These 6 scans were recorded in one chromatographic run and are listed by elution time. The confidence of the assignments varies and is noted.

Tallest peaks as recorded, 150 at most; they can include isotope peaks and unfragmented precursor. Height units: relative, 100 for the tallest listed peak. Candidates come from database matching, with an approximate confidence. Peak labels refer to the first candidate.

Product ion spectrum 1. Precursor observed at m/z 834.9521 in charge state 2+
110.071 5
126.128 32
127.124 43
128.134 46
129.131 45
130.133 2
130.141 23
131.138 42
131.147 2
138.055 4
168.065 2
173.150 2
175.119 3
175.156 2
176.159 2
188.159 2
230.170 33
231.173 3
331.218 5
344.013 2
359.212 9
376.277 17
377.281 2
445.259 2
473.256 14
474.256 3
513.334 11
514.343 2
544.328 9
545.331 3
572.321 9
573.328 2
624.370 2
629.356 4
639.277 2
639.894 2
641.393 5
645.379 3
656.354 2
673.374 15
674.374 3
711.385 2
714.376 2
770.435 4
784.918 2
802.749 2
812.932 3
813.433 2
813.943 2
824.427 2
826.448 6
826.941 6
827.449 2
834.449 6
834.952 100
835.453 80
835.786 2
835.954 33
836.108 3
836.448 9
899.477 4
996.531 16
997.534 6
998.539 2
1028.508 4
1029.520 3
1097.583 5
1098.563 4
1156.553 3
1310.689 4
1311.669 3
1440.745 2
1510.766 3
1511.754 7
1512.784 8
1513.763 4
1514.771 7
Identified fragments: immonium H = 110.071; reporter = 126.128; reporter = 127.124; reporter = 128.134; reporter = 129.131; reporter = 130.133; reporter = 130.141; reporter = 131.138; reporter = 131.147; whole tag = 230.170; whole tag iso1 = 231.173; a1 = 331.218; b1 = 359.212; y1 = 376.277; y1 iso1 = 377.281; a2 = 445.259; b2 = 473.256; b2 iso1 = 474.256; y2 = 513.334; a3 = 544.328; a3 iso1 = 545.331; b3 = 572.321; b3 iso1 = 573.328; y3-NH3 = 624.370; y3 = 641.393; a4 = 645.379; b4-NH3 = 656.354; b4 = 673.374; b4 iso1 = 674.374; b5 = 770.435; precursor-NH3^2+ = 826.448; precursor^2+ = 834.952; precursor^2+ iso1 = 835.453; precursor^2+ iso2 = 835.954; b6 = 899.477; y6 = 996.531; y6 iso1 = 997.534; y6 iso2 = 998.539; b7 = 1028.508; b7 iso1 = 1029.520; y7 = 1097.583; b8 = 1156.553; y9 = 1310.689
First choice: [TMT6plex]-ENVTPEEQHK[TMT6plex]
Confidence: 99%
Elemental formula: C66[13C]8H119N17[15N]2O24
Cleavage: one end was not made by the enzyme

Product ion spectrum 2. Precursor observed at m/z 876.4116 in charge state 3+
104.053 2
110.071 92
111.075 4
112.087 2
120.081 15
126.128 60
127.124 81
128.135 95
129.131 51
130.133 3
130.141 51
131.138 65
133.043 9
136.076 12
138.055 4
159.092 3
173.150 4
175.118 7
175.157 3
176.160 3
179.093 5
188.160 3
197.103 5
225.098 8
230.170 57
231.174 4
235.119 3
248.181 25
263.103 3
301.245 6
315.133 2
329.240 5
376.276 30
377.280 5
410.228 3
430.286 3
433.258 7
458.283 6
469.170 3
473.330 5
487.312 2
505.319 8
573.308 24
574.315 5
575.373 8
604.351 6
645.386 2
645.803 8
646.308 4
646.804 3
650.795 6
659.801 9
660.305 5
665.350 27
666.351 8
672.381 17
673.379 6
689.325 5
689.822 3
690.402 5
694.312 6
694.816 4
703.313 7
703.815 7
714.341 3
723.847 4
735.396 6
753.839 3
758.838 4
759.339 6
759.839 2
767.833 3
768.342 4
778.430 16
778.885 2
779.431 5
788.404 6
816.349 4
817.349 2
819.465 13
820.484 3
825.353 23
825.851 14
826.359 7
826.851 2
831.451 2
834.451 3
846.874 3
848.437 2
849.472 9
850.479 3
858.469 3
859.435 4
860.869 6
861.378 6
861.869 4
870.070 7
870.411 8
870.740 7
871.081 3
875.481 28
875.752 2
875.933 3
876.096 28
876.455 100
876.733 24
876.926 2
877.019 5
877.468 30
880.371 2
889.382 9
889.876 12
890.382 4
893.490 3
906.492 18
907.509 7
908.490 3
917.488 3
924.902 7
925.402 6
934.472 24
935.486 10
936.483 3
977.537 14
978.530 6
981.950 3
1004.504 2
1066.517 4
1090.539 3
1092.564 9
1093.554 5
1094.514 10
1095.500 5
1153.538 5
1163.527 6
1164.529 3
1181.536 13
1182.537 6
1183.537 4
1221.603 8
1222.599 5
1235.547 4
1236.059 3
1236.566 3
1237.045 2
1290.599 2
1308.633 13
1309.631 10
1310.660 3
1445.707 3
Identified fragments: immonium H = 110.071; immonium H iso1 = 111.075; immonium F = 120.081; reporter = 126.128; reporter = 127.124; reporter = 128.135; reporter = 129.131; reporter = 130.133; reporter = 130.141; reporter = 131.138; immonium C(cam) = 133.043; int. SH-CO = 197.103; int. SH = 225.098; whole tag = 230.170; whole tag iso1 = 231.174; int. FD = 263.103; a1 = 301.245; int. DAGA = 315.133; b1 = 329.240; y1 = 376.276; y1 iso1 = 377.280; a2 = 430.286; b2 = 458.283; int. HSED = 469.170; y2-H2O = 487.312; y2 = 505.319; b3 = 573.308; b3 iso1 = 574.315; b9-H2O^2+ = 650.795; b9^2+ = 659.801; b9^2+ iso1 = 660.305; y3 = 665.350; y3 iso1 = 666.351; b4 = 672.381; b4 iso1 = 673.379; b10-H2O^2+ = 694.312; b10-H2O^2+ iso1 = 694.816; b10^2+ = 703.313; b10^2+ iso1 = 703.815; y11-H2O^2+ = 714.341; b11-H2O^2+ = 758.838; b11-H2O^2+ iso1 = 759.339; b11-H2O^2+ iso2 = 759.839; b11^2+ = 767.833; y4 = 778.430; y4 iso1 = 779.431; b12-H2O^2+ = 816.349; b12^2+ = 825.353; b12^2+ iso1 = 825.851; b12^2+ iso2 = 826.359; y5-H2O = 831.451; y13^2+ = 846.874; y5 = 849.472; y5 iso1 = 850.479; b13^2+ = 860.869; b13^2+ iso1 = 861.378; precursor-H2O^3+ = 870.070; precursor-H2O^3+ iso1 = 870.411; precursor-H2O^3+ iso2 = 870.740; precursor-H2O^3+ iso3 = 871.081; b14-H2O^2+ = 880.371; b14^2+ = 889.382; b14^2+ iso1 = 889.876; b14^2+ iso2 = 890.382; y6 = 906.492; b15^2+ = 924.902; b15^2+ iso1 = 925.402; b6 = 934.472; y7 = 977.537; y8 = 1092.564; b7 = 1094.514; a8 = 1153.538; b8-H2O = 1163.527; b8-H2O iso1 = 1164.529; b8 = 1181.536; b8 iso1 = 1182.537; b8 iso2 = 1183.537; y9 = 1221.603; y9 iso1 = 1222.599; y10 = 1308.633; y10 iso1 = 1309.631; y11 = 1445.707
First choice: [TMT6plex]-VEDVFDC[Carbamidomethyl]SHSEDAGAIC[Carbamidomethyl]EK[TMT6plex] with an M+1 precursor
Confidence: 99%
Elemental formula: C104[13C]8H174N26[15N]2O40S2
From protein: CD5 molecule like (CD5L, A6QNW7)
Residues: 109-127
Taxon: Bos taurus

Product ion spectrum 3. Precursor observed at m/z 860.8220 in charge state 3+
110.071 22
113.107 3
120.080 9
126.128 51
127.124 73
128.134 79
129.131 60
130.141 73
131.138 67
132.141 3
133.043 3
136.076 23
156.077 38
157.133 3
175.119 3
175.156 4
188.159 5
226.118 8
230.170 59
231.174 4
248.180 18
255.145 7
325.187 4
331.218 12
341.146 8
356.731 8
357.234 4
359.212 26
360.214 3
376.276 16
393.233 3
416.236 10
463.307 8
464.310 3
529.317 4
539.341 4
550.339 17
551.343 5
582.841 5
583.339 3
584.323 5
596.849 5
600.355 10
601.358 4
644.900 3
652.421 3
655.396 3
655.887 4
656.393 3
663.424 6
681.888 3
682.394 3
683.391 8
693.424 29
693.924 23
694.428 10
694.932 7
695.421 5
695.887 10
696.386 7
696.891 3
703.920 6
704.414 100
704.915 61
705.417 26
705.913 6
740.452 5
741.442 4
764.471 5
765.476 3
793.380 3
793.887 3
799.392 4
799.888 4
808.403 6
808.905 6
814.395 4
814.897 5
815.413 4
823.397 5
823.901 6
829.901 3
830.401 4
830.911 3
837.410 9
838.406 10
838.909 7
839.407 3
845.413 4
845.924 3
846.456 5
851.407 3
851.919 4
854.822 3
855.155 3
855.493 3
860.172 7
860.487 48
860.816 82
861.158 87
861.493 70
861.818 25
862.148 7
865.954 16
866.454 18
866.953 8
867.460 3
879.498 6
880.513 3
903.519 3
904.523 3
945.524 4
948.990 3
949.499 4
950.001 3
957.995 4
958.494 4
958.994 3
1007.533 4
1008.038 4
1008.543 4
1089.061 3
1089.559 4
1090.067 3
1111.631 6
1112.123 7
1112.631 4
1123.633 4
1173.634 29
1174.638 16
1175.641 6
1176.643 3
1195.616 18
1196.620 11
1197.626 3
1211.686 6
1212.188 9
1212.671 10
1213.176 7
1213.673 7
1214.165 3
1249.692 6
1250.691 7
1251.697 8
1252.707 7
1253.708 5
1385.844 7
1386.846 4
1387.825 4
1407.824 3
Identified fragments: reporter = 126.128; reporter = 127.124; reporter = 128.134; reporter = 129.131; reporter = 130.141; reporter = 131.138; reporter iso1 = 132.141; immonium Y = 136.076; whole tag = 230.170; whole tag iso1 = 231.174; int. PQV = 325.187; a1 = 331.218; b1 = 359.212; b1 iso1 = 360.214; y1 = 376.276; y2 = 463.307; y2 iso1 = 464.310; b3 = 584.323; y7^2+ = 644.900; a4 = 655.396; b4 = 683.391; y8^2+ = 693.424; y8^2+ iso1 = 693.924; y8^2+ iso2 = 694.428; y8^2+ iso3 = 694.932; b5 = 846.456; precursor^3+ = 860.816; precursor^3+ iso1 = 861.158; precursor^3+ iso2 = 861.493; b6 = 945.524; y15^2+ = 1111.631; b8 = 1195.616; b8 iso1 = 1196.620; b8 iso2 = 1197.626; y8 = 1385.844; y8 iso1 = 1386.846
First choice: [TMT6plex]-EPQVYVLDPPK[TMT6plex]EELSK[TMT6plex] + a sodium ion in place of a proton (+21.982 Da) (site open)
Confidence: 90%

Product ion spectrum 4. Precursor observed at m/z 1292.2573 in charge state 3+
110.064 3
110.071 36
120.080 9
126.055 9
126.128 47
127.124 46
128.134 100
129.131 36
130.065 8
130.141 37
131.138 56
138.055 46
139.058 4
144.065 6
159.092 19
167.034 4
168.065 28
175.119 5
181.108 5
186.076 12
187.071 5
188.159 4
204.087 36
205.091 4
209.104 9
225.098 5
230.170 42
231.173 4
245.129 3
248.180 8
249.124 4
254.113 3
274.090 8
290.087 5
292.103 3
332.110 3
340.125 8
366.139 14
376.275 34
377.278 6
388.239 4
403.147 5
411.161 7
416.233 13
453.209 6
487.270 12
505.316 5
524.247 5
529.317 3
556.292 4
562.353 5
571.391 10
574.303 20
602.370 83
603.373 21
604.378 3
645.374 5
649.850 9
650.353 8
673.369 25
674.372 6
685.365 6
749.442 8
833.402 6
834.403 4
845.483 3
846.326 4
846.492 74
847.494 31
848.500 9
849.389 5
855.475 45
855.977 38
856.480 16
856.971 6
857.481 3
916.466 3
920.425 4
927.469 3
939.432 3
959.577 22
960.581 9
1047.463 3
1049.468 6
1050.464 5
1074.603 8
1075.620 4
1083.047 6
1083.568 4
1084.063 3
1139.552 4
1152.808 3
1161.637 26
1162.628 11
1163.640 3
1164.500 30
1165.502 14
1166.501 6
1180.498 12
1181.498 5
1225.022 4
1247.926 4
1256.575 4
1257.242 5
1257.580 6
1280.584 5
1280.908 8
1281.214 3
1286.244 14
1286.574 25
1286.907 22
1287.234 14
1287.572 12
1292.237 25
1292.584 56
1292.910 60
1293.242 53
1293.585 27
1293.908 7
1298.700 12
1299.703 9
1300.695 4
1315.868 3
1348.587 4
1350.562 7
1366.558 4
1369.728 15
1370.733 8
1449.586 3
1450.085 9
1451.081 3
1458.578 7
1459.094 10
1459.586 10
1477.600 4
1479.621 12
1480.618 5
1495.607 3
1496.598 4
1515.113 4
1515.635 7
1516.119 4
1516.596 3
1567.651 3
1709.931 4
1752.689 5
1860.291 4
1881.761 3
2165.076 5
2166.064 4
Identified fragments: no ion series assigned
First choice: no confident match

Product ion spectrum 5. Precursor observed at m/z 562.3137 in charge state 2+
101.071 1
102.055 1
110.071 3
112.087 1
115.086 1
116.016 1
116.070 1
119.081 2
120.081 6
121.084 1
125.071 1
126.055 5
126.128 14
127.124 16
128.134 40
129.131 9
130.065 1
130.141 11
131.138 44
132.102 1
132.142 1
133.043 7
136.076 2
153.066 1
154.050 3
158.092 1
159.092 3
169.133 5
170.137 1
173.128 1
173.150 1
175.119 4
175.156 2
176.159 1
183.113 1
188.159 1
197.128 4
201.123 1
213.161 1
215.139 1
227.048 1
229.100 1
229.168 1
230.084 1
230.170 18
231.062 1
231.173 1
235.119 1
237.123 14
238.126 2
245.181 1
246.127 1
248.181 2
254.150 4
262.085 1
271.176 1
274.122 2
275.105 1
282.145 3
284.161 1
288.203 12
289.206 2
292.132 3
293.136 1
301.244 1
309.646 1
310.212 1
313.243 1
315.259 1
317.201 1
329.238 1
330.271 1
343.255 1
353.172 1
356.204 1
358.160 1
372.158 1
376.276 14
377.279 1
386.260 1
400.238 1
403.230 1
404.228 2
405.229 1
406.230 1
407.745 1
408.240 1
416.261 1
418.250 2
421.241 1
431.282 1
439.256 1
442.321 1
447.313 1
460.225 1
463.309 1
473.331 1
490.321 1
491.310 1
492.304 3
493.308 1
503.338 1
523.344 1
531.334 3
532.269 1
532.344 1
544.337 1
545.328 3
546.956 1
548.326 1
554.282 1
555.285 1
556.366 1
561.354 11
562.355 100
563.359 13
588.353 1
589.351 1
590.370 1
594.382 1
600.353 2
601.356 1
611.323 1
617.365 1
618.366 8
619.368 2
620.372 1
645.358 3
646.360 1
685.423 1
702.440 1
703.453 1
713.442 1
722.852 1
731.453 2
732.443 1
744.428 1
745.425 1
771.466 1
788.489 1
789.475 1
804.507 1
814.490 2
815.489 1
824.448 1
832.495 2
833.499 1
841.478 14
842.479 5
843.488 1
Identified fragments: reporter = 126.128; reporter = 127.124; reporter = 128.134; reporter = 129.131; reporter = 130.141; reporter = 131.138; y1 = 132.102; reporter iso1 = 132.142; immonium C(cam) = 133.043; whole tag = 230.170; whole tag iso1 = 231.173; y2-H2O = 274.122; y2 = 292.132; y2 iso1 = 293.136; b1 = 317.201; b2-H2O = 400.238; b2 = 418.250; a3 = 503.338; b3 = 531.334; a4 = 590.370; b4-H2O = 600.353; b4-H2O iso1 = 601.356; b4 = 618.366; b4 iso1 = 619.368; b4 iso2 = 620.372; a5 = 703.453; b5-H2O = 713.442; b5 = 731.453; a6 = 804.507; b6-H2O = 814.490; b6-H2O iso1 = 815.489; b6 = 832.495; b6 iso1 = 833.499
First choice: [TMT6plex]-STLSLTC[Carbamidomethyl]L
Confidence: 90%
Elemental formula: C45[13C]4H87N10[15N]O16S
Cleavage: one end was not made by the enzyme

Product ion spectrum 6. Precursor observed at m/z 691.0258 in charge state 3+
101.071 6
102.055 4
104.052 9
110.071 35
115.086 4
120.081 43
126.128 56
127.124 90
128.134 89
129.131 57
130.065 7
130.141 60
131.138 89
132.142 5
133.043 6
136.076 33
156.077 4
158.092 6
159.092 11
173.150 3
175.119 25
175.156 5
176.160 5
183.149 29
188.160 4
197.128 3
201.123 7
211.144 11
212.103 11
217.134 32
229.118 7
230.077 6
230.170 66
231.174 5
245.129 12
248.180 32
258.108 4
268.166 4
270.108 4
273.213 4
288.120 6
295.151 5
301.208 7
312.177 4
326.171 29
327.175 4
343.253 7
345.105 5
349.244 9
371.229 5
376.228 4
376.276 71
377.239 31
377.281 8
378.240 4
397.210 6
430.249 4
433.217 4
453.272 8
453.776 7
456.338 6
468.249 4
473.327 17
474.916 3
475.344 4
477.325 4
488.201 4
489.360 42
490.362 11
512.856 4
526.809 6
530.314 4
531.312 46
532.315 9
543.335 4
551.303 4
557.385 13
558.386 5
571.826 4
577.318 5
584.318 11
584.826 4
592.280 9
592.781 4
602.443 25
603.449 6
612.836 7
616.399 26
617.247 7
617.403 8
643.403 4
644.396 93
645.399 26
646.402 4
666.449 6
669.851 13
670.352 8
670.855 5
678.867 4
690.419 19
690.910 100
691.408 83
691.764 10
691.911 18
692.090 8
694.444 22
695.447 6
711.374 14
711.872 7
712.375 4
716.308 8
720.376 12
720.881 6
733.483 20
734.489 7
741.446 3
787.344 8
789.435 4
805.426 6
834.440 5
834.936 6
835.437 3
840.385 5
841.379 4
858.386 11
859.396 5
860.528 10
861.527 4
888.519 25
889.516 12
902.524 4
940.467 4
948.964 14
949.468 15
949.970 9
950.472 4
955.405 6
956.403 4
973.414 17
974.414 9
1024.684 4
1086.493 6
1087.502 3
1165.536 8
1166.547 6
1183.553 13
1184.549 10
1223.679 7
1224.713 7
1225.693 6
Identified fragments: immonium E = 102.055; immonium H = 110.071; immonium F = 120.081; reporter = 126.128; reporter = 127.124; reporter = 128.134; reporter = 129.131; reporter = 130.141; reporter = 131.138; reporter iso1 = 132.142; immonium C(cam) = 133.043; y2-NH3^2+ = 156.077; y1-NH3 = 158.092; y1 = 175.119; whole tag = 230.170; whole tag iso1 = 231.174; int. DAA = 258.108; int. PGI = 268.166; int. PLD = 326.171; int. PLD iso1 = 327.175; a1 = 349.244; b1 = 377.239; b1 iso1 = 378.240; int. PLDA = 397.210; y3 = 488.201; b3 = 531.312; b3 iso1 = 532.315; y10^2+ = 592.280; y10^2+ iso1 = 592.781; a4 = 616.399; y4 = 617.247; a4 iso1 = 617.403; b4 = 644.396; b4 iso1 = 645.399; b4 iso2 = 646.402; y5 = 716.308; b5 = 741.446; y6 = 787.344; y7-H2O = 840.385; y7 = 858.386; y7 iso1 = 859.396; a6 = 860.528; a6 iso1 = 861.527; b6 = 888.519; b6 iso1 = 889.516; b15^2+ = 948.964; b15^2+ iso1 = 949.468; b15^2+ iso2 = 949.970; b15^2+ iso3 = 950.472; y8-H2O = 955.405; y8-H2O iso1 = 956.403; y8 = 973.414; y8 iso1 = 974.414; y9 = 1086.493; y9 iso1 = 1087.502; y10-H2O = 1165.536; y10-H2O iso1 = 1166.547; y10 = 1183.553; y10 iso1 = 1184.549
First choice: [TMT6plex]-FPGIPFPLDAAVEC[Carbamidomethyl]H[Oxidation]R
Confidence: 60%

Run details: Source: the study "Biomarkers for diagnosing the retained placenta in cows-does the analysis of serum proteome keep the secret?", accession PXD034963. Organism of origin: Bos taurus. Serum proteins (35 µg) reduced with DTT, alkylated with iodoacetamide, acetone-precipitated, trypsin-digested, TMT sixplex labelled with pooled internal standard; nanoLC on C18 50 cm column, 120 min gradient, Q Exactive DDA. The sample: material: serum; time: 12-24 h after calving; mixed groups: retained placenta and physiologic puerperium samples plus pooled internal standard. Proteins were cut into peptides with trypsin. Acquired on Q Exactive.